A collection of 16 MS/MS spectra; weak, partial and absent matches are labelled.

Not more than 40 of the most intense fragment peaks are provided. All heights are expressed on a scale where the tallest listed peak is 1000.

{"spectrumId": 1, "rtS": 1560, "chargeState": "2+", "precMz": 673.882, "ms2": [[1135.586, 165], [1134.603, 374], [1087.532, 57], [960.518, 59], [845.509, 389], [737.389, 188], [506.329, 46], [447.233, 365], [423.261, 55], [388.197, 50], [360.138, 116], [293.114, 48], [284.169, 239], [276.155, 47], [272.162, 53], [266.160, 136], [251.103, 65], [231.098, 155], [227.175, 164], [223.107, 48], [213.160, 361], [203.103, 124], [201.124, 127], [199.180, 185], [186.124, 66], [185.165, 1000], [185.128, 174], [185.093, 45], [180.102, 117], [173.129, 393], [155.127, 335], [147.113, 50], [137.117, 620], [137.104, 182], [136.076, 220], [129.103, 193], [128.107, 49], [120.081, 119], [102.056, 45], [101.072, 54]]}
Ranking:
1. LVSSDPEINTK(+8.01)K(+8.01): 60%
Precursor neutral mass: 1345.749 Da
Fragment assignments:
  185.165 a2
  137.117 y1-18
  845.509 y7
  1134.603 y10
  213.160 b2
  155.127 y1
  423.261 y7^2+
  506.329 y4
  102.056 immonium E

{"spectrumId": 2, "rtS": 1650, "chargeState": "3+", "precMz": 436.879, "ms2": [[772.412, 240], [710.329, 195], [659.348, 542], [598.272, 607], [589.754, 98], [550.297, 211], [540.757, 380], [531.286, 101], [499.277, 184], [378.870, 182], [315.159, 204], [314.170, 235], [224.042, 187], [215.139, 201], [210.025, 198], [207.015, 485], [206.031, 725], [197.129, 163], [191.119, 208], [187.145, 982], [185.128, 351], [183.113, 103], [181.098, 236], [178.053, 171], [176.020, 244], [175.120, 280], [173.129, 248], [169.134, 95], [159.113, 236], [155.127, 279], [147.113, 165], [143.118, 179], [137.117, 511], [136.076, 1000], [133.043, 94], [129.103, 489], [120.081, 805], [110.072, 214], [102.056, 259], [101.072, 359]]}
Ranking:
1. LDNNWGR(+10.01)EER(+10.01): 70%
Precursor neutral mass: 1307.615 Da
Fragment assignments:
  598.272 y9^2+
  540.757 y8^2+
  185.128 y1
  102.056 immonium E
  314.170 y2
  589.754 y9-17^2+

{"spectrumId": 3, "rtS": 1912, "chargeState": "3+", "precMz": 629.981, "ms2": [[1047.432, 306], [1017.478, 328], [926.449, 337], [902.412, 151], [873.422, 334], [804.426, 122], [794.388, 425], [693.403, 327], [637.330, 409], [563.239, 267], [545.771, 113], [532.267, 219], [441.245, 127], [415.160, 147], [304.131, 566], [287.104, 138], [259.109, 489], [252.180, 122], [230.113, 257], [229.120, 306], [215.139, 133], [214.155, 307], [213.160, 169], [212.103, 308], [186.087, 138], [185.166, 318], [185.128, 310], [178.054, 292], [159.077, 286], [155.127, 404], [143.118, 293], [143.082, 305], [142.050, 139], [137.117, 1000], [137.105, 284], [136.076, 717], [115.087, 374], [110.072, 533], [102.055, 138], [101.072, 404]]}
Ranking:
1. AASAGQEPLHNEELAGAGR(+10.01): 90%
Matched intensity: 37%
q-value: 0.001
Precursor neutral mass: 1886.921 Da
Fragment assignments:
  110.072 immonium H
  794.388 y15^2+
  637.330 y12^2+
  101.072 immonium Q
  115.087 a2
  926.449 y9
  873.422 y17^2+
  185.128 y1
  212.103 b3-18
  143.082 b2
  230.113 b3
  532.267 y10^2+
  102.055 immonium E
  186.087 int. GAG
  441.245 y5

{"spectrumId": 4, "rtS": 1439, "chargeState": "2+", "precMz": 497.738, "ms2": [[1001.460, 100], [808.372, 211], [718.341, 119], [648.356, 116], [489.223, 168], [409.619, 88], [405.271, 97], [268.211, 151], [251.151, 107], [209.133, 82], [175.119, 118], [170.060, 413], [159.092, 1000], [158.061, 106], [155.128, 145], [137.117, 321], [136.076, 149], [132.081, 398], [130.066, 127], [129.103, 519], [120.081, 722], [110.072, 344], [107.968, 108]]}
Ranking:
1. WC(+57.02)NEHLK(+8.01): 95%
Matched intensity: 41%
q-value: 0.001
Precursor neutral mass: 993.461 Da
Fragment assignments:
  159.092 immonium W
  110.072 immonium H
  137.117 y1-18
  489.223 precursor-17^2+
  268.211 y2
  155.128 y1
  648.356 y5
  405.271 y3

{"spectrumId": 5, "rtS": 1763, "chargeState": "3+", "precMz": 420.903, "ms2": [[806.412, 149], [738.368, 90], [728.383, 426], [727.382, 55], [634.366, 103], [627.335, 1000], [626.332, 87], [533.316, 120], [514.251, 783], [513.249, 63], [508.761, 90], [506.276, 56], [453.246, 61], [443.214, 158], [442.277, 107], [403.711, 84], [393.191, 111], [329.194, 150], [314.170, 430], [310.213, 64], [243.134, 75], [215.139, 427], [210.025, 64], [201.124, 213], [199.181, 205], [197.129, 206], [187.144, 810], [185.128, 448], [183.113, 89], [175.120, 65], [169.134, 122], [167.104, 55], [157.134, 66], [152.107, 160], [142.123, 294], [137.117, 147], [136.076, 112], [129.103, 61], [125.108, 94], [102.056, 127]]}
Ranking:
1. IIEVGDTPK(+8.01)DR(+10.01): 95%
Matched intensity: 35%
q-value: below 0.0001
Precursor neutral mass: 1259.687 Da
Fragment assignments:
  627.335 b6
  185.128 y1
  728.383 b7
  199.181 a2
  806.412 y7
  102.056 immonium E
  533.316 y4
  634.366 y5
  508.761 y9-18^2+
  403.711 y7^2+
  453.246 y8^2+

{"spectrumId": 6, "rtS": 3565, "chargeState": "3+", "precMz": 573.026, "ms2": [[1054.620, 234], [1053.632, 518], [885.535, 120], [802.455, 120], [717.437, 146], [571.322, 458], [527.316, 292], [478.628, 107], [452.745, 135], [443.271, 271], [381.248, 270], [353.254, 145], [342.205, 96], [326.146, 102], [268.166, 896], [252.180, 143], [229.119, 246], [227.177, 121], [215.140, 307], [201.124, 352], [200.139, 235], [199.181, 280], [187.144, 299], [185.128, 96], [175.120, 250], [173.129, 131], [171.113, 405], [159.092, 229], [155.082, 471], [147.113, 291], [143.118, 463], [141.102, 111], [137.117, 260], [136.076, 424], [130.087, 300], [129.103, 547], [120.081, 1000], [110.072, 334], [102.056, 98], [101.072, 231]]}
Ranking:
1. GLLPGLLPAPADK(+8.01)LTPK(+8.01): 80%
Precursor neutral mass: 1716.056 Da
Fragment assignments:
  268.166 int. LPG
  1053.632 y10
  143.118 a2
  171.113 b2
  527.316 y10^2+
  443.271 y8^2+
  381.248 b4
  137.117 y1-18
  717.437 y6
  353.254 a4
  252.180 y2
  885.535 y8
  478.628 y14^3+

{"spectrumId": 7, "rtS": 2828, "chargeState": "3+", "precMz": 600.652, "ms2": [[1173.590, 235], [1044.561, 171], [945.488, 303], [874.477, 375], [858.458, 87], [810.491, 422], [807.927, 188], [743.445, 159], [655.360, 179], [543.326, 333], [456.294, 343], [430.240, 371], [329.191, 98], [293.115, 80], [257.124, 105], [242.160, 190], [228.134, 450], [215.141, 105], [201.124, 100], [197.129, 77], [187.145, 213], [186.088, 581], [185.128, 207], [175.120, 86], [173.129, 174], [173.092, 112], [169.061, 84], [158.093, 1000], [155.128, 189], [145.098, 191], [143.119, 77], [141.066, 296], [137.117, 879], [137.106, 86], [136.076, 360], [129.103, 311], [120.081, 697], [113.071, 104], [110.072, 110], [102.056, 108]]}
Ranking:
1. NAASFK(+8.01)EVSDSLLTSSK(+8.01): 99%
Matched intensity: 66%
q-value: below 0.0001
Precursor neutral mass: 1798.934 Da
Fragment assignments:
  158.093 a2
  137.117 y1-18
  120.081 immonium F
  186.088 b2
  430.240 y4
  543.326 y5
  945.488 y9
  1173.590 y11
  187.145 int. LT-28
  242.160 y2
  155.128 y1
  807.927 y15^2+
  655.360 y12^2+
  173.129 int. SL-28
  1044.561 y10
  743.445 y7
  102.056 immonium E
  257.124 b3
  215.141 int. LT
  113.071 y2-17^2+
  201.124 int. SL
  329.191 y3
  858.458 y8
  169.061 b2-17
  197.129 int. LT-18

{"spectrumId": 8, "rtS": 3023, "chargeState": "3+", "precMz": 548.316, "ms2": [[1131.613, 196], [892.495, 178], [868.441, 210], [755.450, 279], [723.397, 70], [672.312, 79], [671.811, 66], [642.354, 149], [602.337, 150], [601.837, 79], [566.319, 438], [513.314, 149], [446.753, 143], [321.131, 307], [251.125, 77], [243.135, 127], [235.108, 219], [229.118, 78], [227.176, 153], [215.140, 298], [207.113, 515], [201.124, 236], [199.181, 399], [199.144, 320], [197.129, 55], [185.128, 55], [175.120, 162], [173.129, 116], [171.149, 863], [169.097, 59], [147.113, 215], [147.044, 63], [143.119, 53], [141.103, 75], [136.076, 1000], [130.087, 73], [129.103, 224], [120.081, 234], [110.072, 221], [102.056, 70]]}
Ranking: unidentified
Precursor neutral mass: 1641.926 Da

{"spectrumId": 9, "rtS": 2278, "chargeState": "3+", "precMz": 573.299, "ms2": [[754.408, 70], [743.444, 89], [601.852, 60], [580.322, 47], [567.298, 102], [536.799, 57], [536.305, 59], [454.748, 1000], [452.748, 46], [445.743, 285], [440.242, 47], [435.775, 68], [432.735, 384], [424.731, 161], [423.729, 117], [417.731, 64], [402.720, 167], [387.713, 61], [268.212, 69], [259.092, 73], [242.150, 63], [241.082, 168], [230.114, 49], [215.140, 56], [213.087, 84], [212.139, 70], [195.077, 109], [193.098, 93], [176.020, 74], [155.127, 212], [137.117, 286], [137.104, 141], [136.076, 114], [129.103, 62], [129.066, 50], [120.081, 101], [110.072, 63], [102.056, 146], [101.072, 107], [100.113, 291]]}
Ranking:
1. QEEELQAK(+8.01)DEELLK(+8.01): 70%
Precursor neutral mass: 1716.875 Da
Fragment assignments:
  137.117 y1-18
  155.127 y1
  241.082 b2-17
  102.056 immonium E
  101.072 a1
  567.298 precursor-18^3+
  754.408 y6
  268.212 y2
  601.852 y10^2+
  536.305 y9-18^2+
  536.799 y9-17^2+
  230.114 a2

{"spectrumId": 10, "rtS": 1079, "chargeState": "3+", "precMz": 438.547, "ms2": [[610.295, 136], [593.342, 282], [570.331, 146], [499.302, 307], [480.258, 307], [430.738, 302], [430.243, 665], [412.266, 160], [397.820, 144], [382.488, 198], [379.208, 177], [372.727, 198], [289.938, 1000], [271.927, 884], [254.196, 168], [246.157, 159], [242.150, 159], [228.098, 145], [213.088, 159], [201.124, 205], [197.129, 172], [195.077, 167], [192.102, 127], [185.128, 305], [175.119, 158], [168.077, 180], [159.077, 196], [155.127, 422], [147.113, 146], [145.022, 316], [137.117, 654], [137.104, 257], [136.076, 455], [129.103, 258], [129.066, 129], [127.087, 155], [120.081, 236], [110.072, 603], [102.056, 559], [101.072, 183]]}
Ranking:
1. K(+8.01)M(+15.99)DETDASSAVK(+8.01): 80%
Precursor neutral mass: 1312.619 Da
Fragment assignments:
  137.117 y1-18
  102.056 immonium E
  155.127 y1
  499.302 y5
  254.196 y2
  412.266 y4
  570.331 y6

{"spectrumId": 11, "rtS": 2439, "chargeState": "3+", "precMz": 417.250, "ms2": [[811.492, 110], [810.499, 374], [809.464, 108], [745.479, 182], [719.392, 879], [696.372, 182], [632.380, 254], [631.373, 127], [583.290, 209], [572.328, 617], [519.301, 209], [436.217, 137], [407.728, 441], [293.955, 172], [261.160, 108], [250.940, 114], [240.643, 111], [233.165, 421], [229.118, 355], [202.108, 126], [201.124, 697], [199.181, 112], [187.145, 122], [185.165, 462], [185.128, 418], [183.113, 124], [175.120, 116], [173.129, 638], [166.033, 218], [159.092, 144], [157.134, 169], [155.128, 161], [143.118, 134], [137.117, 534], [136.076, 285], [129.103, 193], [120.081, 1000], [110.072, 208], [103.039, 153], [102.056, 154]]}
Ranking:
1. IVEVLLM(+15.99)K(+8.01)DR(+10.01): 70%
Precursor neutral mass: 1248.728 Da
Fragment assignments:
  185.165 a2
  185.128 y1
  632.380 y5-64
  583.290 y4
  519.301 y8^2+
  696.372 y5
  102.056 immonium E
  809.464 y6

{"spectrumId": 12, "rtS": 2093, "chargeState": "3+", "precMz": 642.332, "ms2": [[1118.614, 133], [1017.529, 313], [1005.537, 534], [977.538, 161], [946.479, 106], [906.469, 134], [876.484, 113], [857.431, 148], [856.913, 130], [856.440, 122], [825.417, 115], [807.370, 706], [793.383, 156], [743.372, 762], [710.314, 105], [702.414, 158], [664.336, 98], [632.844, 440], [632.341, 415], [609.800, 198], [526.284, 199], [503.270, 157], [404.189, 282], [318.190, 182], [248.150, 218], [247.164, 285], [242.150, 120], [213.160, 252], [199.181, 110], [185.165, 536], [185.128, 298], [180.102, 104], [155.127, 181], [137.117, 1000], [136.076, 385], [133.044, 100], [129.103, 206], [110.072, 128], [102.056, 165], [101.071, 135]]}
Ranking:
1. VLSR(+10.01)PNAQELPSM(+15.99)YQR(+10.01): 80%
Precursor neutral mass: 1923.974 Da
Fragment assignments:
  743.372 y6-64
  807.370 y6
  185.165 a2
  1005.537 b9
  136.076 immonium Y
  185.128 y1
  404.189 y6^2+
  213.160 b2
  102.056 immonium E
  977.538 a9
  503.270 b9^2+
  101.071 immonium Q
  1118.614 b10
  856.913 y14^2+
  876.484 b8
  710.314 y5

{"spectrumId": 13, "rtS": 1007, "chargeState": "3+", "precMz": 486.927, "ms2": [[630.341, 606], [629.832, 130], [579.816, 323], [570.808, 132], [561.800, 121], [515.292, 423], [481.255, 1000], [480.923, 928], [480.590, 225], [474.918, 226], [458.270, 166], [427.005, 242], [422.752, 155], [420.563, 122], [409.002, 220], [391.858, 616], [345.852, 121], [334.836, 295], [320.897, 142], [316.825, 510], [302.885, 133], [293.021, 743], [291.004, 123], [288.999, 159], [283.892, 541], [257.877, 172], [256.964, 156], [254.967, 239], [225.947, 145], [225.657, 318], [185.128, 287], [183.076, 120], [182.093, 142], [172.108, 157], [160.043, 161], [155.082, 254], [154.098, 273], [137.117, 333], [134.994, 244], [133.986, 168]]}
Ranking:
1. QATENAK(+8.01)EEVR(+10.01)R(+10.01): 99%
Matched intensity: 42%
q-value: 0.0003
Precursor neutral mass: 1457.759 Da
Fragment assignments:
  481.255 precursor-17^3+
  480.923 precursor-18^3+
  630.341 y10^2+
  515.292 y8^2+
  579.816 y9^2+
  225.657 y3^2+
  185.128 y1
  458.270 y7^2+
  172.108 a2
  422.752 y6^2+
  182.093 b2-18
  570.808 y9-18^2+
  420.563 y10^3+
  183.076 b2-17

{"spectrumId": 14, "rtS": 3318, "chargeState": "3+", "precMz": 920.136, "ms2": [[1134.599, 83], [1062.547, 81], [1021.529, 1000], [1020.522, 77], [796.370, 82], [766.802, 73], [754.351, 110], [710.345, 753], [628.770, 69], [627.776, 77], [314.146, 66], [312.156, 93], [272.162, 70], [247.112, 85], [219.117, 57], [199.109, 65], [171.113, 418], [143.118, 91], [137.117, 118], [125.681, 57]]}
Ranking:
1. VATPVDWK(+8.01)DGDSVM(+15.99)VLPTIPEEEAK(+8.01): 85%
Matched intensity: 86%
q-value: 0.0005
Precursor neutral mass: 2757.386 Da
Fragment assignments:
  1021.529 y9
  710.345 y6
  171.113 b2
  137.117 y1-18
  754.351 b14-18^2+
  312.156 int. PVD
  143.118 a2
  247.112 int. VM(+15.99)
  1134.599 y10
  1020.522 b9
  272.162 b3
  199.109 int. TP
  219.117 int. VM(+15.99)-28

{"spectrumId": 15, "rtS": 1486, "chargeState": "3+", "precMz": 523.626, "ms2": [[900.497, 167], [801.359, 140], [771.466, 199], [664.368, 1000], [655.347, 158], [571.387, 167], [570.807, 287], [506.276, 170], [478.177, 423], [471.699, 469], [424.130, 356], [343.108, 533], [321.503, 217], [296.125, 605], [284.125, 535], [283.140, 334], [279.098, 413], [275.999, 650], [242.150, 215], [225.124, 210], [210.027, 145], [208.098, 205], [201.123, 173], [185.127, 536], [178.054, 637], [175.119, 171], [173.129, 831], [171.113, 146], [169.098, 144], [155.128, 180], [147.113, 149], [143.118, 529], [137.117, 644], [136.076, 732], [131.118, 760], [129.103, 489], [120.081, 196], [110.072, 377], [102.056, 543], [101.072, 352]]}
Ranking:
1. LQGLEQEAENK(+8.01)K(+8.01)R(+10.01): 80%
Precursor neutral mass: 1567.856 Da
Fragment assignments:
  664.368 y11^2+
  102.056 immonium E
  185.127 y1
  101.072 immonium Q
  242.150 b2
  225.124 b2-17
  771.466 y6
  506.276 y8-17^2+
  571.387 y4
  655.347 y11-18^2+

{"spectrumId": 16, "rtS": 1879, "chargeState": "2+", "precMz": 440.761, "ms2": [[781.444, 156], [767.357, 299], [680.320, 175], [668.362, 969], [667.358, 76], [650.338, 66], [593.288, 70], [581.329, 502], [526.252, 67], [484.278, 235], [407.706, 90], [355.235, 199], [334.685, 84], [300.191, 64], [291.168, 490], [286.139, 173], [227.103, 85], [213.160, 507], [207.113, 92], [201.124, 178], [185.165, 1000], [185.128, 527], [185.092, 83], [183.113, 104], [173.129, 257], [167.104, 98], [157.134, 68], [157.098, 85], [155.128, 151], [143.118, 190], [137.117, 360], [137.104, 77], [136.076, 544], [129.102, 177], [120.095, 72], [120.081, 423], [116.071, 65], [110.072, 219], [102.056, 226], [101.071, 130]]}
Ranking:
1. VLSPEAVR(+10.01): 99%
Matched intensity: 61%
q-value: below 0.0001
Precursor neutral mass: 879.507 Da
Fragment assignments:
  185.165 a2
  668.362 y6
  185.128 y1
  213.160 b2
  581.329 y5
  291.168 y5^2+
  173.129 int. LS-28
  484.278 y4
  102.056 immonium E
  355.235 y3
  201.124 int. LS
  781.444 y7
  183.113 int. LS-18
  157.098 int. SP-28
  227.103 int. PE
  334.685 y6^2+
  185.092 int. SP
  300.191 b3

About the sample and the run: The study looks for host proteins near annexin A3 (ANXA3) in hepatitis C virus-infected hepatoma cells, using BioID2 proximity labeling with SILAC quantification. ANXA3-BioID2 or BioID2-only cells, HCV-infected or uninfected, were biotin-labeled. Experimental condition: organism: Homo sapiens; hepatitis C virus; strain: Huh7.5; material: cell lysate streptavidin pull-down; extract: biotinylated proteins, streptavidin enrichment, in-gel trypsin digest. The peptides come from proteins digested with trypsin. Instrument: Q Exactive (fragmentation by HCD).